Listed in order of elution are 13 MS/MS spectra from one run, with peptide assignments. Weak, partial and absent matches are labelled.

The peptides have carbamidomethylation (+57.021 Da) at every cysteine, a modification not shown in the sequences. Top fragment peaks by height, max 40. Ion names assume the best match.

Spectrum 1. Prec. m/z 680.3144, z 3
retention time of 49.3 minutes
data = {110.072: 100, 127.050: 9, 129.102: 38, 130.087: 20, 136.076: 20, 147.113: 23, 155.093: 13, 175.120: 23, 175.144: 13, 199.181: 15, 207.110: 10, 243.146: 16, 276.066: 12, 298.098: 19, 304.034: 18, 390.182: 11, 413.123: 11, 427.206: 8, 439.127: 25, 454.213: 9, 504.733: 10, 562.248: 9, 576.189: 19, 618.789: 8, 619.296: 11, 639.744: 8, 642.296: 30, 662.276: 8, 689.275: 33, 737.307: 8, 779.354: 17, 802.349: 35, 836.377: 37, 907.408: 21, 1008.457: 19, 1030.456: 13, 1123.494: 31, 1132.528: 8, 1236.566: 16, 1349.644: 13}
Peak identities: 175.12: y1 +R, 427.21: y3 +HD, 642.30: y5 +SQ, 779.35: y6 +H, 390.18: y6++, 836.38: y7 +G, 907.41: y8 +A, 454.21: y8++, 1008.46: y9 +T, 504.73: y9++, 1123.49: y10 +D, 562.25: y10++, 1236.57: y11 +I, 618.79: y11++, 1349.64: y12 +L, 298.10: b2 +HC, 413.12: b3 +D, 576.19: b4 +Y, 689.28: b5 +I, 802.35: b6 +L, 1030.46: b8 +ID, 276.07: internal CD, 439.13: internal CDY, 110.07: imm(H), 136.08: imm(Y), 619.30: y11++ iso1
Match: HCDYILIDTAGHSQHDR at M+1
Reliability: 99%

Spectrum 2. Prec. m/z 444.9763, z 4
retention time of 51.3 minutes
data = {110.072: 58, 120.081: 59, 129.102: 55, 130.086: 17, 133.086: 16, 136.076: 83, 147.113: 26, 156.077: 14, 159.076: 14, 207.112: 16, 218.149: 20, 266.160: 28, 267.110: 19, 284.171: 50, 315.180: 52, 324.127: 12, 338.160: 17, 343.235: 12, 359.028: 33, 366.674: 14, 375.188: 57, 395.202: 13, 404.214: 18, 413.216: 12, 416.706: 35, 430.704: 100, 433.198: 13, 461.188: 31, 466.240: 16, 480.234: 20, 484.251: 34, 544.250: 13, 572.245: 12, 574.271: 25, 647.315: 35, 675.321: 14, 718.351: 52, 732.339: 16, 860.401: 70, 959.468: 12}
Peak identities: 147.11: y1 +K, 284.17: y2 +H, 413.22: y3 +E, 207.11: y3++, 484.25: y4 +A, 647.32: y5 +Y, 718.35: y6 +A, 324.13: b3 +DAH, 461.19: b4 +H, 574.27: b5 +I, 675.32: b6 +T, 338.16: b6++, 732.34: b7 +G, 366.67: b7++, 860.40: b8 +Q, 430.70: b8++, 959.47: b9 +V, 480.23: b9++, 129.10: y1-H2O, 130.09: y1-NH3, 266.16: y2-H2O, 395.20: y3-H2O, 466.24: y4-H2O, 159.08: a2, 267.11: internal EH, 110.07: imm(H), 136.08: imm(Y)
Match: DAHHITGQVVAYAEHK at M+1
Reliability: 99%

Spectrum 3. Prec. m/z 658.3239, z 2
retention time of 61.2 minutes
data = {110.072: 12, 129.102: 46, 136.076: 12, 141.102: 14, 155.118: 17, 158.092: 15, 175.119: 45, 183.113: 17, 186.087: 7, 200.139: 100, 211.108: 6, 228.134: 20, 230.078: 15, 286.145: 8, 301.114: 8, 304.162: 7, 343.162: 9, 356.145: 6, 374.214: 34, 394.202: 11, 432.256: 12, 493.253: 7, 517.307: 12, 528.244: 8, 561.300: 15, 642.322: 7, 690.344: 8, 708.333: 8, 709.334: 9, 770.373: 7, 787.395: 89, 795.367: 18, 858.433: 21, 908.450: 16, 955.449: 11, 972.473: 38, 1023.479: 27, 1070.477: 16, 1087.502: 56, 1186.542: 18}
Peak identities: 175.12: y1 +R, 708.33: y6, 795.37: y7 +S, 908.45: y8 +L, 1023.48: y9 +D, 1186.54: y10 +Y, 158.09: y1-NH3, 136.08: imm(Y), 709.33: y6 iso1
Match: KYDLSSMESVR at M+1
Reliability: 99%

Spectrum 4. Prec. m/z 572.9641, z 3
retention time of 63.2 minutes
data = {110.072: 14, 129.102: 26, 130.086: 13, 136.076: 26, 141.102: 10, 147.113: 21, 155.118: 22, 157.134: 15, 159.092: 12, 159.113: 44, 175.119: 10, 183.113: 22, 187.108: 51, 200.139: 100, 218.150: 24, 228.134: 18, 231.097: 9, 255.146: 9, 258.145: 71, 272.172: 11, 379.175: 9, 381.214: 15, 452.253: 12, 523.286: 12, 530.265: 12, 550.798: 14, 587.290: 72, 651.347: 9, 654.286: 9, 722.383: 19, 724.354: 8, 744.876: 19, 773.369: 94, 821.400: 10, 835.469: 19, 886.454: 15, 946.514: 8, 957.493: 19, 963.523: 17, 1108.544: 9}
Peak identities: 147.11: y1 +K, 218.15: y2 +A, 381.21: y3 +Y, 452.25: y4 +A, 523.29: y5 +A, 651.35: y6 +Q, 722.38: y7 +A, 835.47: y8 +L, 963.52: y9 +Q, 550.80: y10++ +H, 744.88: y14++, 228.13: b2 +NL, 129.10: y1-H2O, 130.09: y1-NH3, 200.14: a2, 110.07: imm(H), 136.08: imm(Y)
Match: NLTEASHQLAQAAYAK at M+1
Reliability: 99%

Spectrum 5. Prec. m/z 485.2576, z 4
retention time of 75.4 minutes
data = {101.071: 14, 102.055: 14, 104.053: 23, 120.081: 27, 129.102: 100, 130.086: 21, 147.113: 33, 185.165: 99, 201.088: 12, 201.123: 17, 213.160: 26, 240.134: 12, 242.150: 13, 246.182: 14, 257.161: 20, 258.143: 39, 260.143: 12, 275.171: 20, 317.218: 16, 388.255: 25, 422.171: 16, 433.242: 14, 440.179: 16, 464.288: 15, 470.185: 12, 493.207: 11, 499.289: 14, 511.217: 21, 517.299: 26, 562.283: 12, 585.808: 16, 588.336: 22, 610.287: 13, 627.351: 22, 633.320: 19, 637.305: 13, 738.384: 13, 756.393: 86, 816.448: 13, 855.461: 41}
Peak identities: 147.11: y1 +K, 275.17: y2 +Q, 388.26: y3 +L, 517.30: y4 +E, 588.34: y5 +A, 816.45: y7 +DI, 260.14: b2 +MK, 637.31: b5 +FTE, 129.10: y1-H2O, 130.09: y1-NH3, 257.16: y2-H2O, 258.14: y2-NH3, 499.29: y4-H2O, 585.81: y10-NH3++, 610.29: b10-NH3++, 101.07: imm(Q), 102.06: imm(E), 104.05: imm(M), 120.08: imm(F)
Match: MKFTELQDKDIAELQK at M+1
Reliability: 99%

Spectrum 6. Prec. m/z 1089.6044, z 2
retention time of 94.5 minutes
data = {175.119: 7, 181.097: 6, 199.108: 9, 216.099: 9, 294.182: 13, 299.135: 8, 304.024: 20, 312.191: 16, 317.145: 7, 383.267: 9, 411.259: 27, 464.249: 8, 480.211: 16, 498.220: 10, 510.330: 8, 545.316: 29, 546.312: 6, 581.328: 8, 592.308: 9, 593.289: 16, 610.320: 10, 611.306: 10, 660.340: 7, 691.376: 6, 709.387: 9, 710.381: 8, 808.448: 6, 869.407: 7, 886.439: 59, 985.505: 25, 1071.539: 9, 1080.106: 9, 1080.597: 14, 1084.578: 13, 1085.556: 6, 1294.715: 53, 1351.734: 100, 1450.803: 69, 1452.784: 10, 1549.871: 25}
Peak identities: 175.12: y1 +R, 545.32: y4 +QNK, 660.34: y5 +D, 886.44: y7 +PE, 985.51: y8 +V, 1084.58: y9 +V, 1294.72: y11 +PI, 1351.73: y12 +G, 1450.80: y13 +V, 1549.87: y14 +V, 216.10: b2 +QS, 317.15: b3 +T, 869.41: y7-NH3, 299.14: b3-H2O, 498.22: b5-NH3, 610.32: b6-H2O, 611.31: b6-NH3, 709.39: b7-H2O, 1080.60: precursor-NH3++, 181.10: internal TP-H2O, 199.11: internal TP, 294.18: internal PTL-H2O, 312.19: internal PTL, 411.26: internal PTLV, 510.33: internal PTLVV
Match: QSTPTLVVGPIVVPEDQNKR at M+1
Reliability: 99%

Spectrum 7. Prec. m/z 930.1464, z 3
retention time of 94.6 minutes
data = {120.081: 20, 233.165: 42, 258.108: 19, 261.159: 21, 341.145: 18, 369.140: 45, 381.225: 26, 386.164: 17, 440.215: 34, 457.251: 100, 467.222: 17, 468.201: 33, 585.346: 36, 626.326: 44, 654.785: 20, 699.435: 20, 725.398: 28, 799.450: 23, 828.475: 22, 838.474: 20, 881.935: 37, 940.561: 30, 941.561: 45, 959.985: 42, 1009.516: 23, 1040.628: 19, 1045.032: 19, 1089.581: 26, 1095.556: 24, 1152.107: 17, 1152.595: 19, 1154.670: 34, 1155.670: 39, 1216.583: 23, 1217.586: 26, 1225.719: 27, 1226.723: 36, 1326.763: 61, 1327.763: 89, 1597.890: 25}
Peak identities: 381.23: y3 +PHK, 626.33: y6 +GTS, 725.40: y7 +V, 838.47: y8 +L, 1089.58: y10 +NH, 881.94: y18++, 959.99: y20++ +GV, 1009.52: y21++ +V, 1045.03: y22++ +A, 1095.56: y23++ +T, 1152.11: y24++ +I, 258.11: b2 +QE, 386.16: b4 +GA, 369.14: b4-NH3, 467.22: b5-H2O
Match: QEGAVITAVGVGGGGSNMINHLVGTSPHK at M+1
Reliability: 90%

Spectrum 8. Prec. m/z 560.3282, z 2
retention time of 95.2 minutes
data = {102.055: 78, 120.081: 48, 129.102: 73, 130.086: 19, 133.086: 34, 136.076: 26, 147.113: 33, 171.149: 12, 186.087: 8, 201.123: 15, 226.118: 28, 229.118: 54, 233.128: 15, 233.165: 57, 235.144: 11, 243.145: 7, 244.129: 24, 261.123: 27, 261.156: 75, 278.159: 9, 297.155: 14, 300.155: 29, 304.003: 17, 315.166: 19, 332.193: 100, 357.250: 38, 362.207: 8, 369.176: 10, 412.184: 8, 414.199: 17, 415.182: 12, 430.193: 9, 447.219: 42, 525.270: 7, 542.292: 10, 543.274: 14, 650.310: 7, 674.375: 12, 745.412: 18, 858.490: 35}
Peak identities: 147.11: y1 +K, 357.25: y3 +PL, 674.38: y6 +TTD, 745.41: y7 +A, 858.49: y8 +L, 261.16: b2 +FI, 129.10: y1-H2O, 130.09: y1-NH3, 278.16: y5-H2O++, 243.15: b2-H2O, 233.17: a2, 415.18: internal TTDP, 120.08: imm(F)
Match: FILATTDPLK at M+1
Reliability: 99%

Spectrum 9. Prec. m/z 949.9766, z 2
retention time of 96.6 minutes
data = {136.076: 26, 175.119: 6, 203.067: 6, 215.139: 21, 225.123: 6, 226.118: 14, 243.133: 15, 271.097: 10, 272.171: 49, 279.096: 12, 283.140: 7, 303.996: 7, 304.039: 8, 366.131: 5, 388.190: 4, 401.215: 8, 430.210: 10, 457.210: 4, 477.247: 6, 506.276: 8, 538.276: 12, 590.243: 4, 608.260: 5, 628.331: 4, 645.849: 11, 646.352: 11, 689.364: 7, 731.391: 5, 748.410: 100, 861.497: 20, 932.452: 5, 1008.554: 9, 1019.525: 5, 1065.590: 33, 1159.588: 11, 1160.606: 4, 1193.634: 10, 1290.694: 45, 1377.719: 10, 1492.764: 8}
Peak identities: 175.12: y1 +R, 272.17: y2 +P, 401.22: y3 +E, 538.28: y4 +H, 748.41: y6 +PL, 861.50: y7 +I, 1008.55: y8 +F, 1065.59: y9 +G, 1193.63: y10 +Q, 1290.69: y11 +P, 645.85: y11++, 1377.72: y12 +S, 689.36: y12++, 1492.76: y13 +D, 243.13: b2 +EL, 608.26: b5 +YDS, 731.39: y6-NH3, 225.12: b2-H2O, 388.19: b3-H2O, 590.24: b5-H2O, 215.14: a2, 203.07: internal DS, 226.12: internal PQ, 279.10: internal YD, 283.14: internal PQG, 366.13: internal YDS, 430.21: internal PQGF, 477.25: internal PLHE, 136.08: imm(Y), 646.35: y11++ iso1
Match: ELYDSPQGFIPLHEPR at M+1
Reliability: 99%

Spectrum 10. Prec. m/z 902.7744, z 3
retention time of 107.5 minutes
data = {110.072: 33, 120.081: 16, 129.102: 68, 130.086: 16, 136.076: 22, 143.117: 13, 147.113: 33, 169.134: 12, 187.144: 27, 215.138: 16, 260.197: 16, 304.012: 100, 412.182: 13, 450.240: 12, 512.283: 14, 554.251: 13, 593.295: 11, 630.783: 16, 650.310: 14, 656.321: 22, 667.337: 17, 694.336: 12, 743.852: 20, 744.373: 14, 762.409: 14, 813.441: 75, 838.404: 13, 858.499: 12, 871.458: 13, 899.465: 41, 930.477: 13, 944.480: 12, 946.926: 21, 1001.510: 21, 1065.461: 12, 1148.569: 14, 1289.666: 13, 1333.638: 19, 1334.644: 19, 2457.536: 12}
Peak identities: 147.11: y1 +K, 260.20: y2 +I, 813.44: y8, 944.48: y9 +M, 1001.51: y10 +G, 1148.57: y11 +F, 1334.64: y13 +DA, 762.41: b7, 899.47: b8 +H, 450.24: b8++, 129.10: y1-H2O, 130.09: y1-NH3, 412.18: internal PAEN, 554.25: internal PAENAA, 110.07: imm(H), 120.08: imm(F), 136.08: imm(Y)
Match: KSGYNVLHPMGWDAFGMPAENAAIK at M+2
Reliability: 90%

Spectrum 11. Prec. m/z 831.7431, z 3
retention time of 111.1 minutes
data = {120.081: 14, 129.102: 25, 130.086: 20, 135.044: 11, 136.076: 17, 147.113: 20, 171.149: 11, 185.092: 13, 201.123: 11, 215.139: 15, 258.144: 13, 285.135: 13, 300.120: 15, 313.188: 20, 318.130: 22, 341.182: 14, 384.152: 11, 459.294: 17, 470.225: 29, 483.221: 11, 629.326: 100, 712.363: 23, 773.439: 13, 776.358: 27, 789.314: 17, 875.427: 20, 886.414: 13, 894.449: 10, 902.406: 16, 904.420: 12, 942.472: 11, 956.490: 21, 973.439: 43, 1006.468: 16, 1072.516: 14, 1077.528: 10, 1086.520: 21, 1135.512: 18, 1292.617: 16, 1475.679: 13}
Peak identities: 147.11: y1 +K, 459.29: y4 +ALQ, 773.44: y6 +WQ, 1292.62: y11, 285.14: b2 +FH, 789.31: b7, 902.41: b8 +I, 973.44: b9 +A, 1086.52: b10 +L, 129.10: y1-H2O, 130.09: y1-NH3, 258.14: y2-NH3, 313.19: internal QAL, 120.08: imm(F)
Match: FHNTSSDIALLTDSSEWQALQK at M+2
Reliability: 90%

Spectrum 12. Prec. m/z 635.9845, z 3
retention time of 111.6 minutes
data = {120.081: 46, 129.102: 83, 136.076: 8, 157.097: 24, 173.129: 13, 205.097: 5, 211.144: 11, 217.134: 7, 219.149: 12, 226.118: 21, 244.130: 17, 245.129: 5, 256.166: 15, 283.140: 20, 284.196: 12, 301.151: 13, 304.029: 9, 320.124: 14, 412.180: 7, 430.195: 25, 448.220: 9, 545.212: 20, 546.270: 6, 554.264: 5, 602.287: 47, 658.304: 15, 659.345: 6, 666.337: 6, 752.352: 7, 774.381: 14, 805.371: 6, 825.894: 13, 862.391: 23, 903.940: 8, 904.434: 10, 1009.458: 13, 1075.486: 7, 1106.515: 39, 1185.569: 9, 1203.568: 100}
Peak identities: 301.15: y3 +N[Ammonia-loss]GK, 430.20: y4 +E, 658.30: y6 +ID, 805.37: y7 +F, 862.39: y8 +G, 1009.46: y9 +F, 1106.52: y10 +P, 1203.57: y11 +P, 602.29: y11++, 666.34: y12++ +K, 752.35: y14++ +GD, 825.89: y15++ +F, 903.94: y17++ +GV, 157.10: b2 +VG, 256.17: b3 +V, 283.14: y3-H2O, 412.18: y4-H2O, 1185.57: y11-H2O, 129.10: a2, 205.10: internal FG, 217.13: internal PF-CO, 244.13: internal DK, 245.13: internal PF, 320.12: internal FGD, 448.22: internal FGDK, 546.27: internal PPFGF, 120.08: imm(F), 904.43: y17++ iso1
Match: VGVFGDKPPFGFIDEN[Ammonia-loss]GK
Reliability: 75%

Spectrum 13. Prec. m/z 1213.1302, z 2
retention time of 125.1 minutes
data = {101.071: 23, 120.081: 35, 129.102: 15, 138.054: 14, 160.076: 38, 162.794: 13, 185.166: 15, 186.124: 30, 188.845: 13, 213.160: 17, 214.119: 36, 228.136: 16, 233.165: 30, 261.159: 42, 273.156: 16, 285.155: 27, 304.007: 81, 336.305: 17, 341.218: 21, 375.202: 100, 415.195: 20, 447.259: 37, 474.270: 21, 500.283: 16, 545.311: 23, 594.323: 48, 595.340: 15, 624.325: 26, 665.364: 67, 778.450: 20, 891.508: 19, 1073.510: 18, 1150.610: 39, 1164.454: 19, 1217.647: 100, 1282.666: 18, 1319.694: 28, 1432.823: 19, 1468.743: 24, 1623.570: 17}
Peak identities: 447.26: y4, 594.32: y5 +F, 665.36: y6 +A, 778.45: y7 +L, 1217.65: y11, 261.16: b2 +FL, 375.20: b3 +N, 474.27: b4 +V, 545.31: b5 +A, 129.10: y1-H2O, 233.17: a2, 186.12: internal NV-CO, 214.12: internal NV, 285.16: internal NVA, 120.08: imm(F)
Match: FLNVAFDADLTPNDLLAFSNVK at M+1
Reliability: 90%

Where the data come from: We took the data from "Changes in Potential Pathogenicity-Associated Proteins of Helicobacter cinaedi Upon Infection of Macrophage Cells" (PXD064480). The sample was prepared from Helicobacter cinaedi CCUG 18818 = ATCC BAA-847. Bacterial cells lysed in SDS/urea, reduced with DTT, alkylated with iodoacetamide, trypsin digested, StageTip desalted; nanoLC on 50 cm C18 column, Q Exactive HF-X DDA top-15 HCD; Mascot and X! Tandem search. Recorded for this sample: strain: ATCC BAA-847. Cleaved with trypsin.